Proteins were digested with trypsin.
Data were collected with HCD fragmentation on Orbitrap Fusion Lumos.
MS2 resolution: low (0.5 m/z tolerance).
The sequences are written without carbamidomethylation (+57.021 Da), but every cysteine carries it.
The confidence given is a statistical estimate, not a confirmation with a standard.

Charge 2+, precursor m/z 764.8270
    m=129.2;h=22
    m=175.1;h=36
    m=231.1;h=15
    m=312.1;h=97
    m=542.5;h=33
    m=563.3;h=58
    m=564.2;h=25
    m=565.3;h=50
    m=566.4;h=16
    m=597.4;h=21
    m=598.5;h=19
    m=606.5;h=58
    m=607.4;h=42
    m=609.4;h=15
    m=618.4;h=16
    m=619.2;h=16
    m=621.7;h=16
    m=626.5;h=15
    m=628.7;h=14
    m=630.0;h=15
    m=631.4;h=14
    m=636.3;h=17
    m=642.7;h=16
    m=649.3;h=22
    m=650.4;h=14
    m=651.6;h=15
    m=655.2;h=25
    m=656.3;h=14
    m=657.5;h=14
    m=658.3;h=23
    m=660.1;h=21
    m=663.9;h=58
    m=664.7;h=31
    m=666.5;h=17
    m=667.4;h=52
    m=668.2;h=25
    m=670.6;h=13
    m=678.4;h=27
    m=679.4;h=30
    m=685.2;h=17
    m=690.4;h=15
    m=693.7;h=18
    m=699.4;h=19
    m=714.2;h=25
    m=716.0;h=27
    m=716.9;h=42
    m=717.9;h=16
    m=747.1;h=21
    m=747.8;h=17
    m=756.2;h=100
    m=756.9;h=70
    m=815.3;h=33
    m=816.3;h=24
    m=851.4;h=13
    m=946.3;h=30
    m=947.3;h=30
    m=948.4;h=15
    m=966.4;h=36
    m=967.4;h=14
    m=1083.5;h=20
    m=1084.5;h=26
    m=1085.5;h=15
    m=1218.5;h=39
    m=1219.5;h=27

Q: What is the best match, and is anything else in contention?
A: SDDKHMHDHNHR, 99%

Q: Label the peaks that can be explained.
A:
175.1 y1 or a2
312.1 y2
542.5 y8++
563.3 y4
564.2 y4 M+1
565.3 b5-H2O
566.4 b5-H2O M+1
606.5 y9++
609.4 b10++
663.9 y10++
678.4 y5
714.2 b6
756.2 p-H2O++
815.3 y6
851.4 b7
946.3 y7
966.4 b8
967.4 b8 M+1
1083.5 y8

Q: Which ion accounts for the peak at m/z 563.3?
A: m/z 563.3 is identified as y4, representing the last 4 residues (HNHR), charge 1+.

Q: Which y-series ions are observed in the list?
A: y2, y4, y5, y6, y7, y8, y9 and y10.